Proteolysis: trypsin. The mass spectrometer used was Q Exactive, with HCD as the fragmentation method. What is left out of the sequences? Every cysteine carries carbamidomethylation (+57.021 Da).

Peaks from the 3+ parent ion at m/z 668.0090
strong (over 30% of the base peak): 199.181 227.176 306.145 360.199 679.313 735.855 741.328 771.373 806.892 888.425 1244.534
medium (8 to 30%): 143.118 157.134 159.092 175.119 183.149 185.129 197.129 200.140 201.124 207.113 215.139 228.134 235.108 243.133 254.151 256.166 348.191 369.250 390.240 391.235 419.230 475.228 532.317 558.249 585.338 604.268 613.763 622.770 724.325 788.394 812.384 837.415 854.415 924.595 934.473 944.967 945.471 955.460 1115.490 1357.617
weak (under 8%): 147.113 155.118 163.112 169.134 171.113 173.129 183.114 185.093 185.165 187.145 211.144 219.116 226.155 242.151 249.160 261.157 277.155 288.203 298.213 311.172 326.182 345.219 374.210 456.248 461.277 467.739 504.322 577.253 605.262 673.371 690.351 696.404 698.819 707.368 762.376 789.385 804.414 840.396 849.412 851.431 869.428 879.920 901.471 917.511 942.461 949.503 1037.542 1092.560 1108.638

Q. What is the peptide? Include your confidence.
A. LLYAALLECTLHEDGQR, 0.99

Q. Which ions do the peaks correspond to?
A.
a2: 199.181
y13^2+: 771.373
y15^2+: 888.425
y11^2+: 679.313
b2: 227.176
y14^2+: 806.892
y12^2+: 735.855
y6: 741.328
y10: 1244.534
y3: 360.199
internal YAA: 306.145
y10^2+: 622.770
y9: 1115.490
internal YA: 235.108
y5: 604.268
y1: 175.119
y7: 854.415
internal YA-CO: 207.113
internal LYAA: 419.230
y11: 1357.617
y8: 955.460
y9^2+: 558.249
b3: 390.240
internal AL: 185.129
internal AAL: 256.166
y4: 475.228
internal AL-CO: 157.134
y10-H2O^2+: 613.763
internal AALL: 369.250
internal LYA: 348.191
internal TL: 215.139
y16^2+ M+1: 945.471
b5: 532.317
internal TL-H2O: 197.129
internal LE: 243.133
y16^2+: 944.967
a5: 504.322
b4: 461.277
internal ALL: 298.213
internal LY: 277.155
internal LY-CO: 249.160
internal TL-CO: 187.145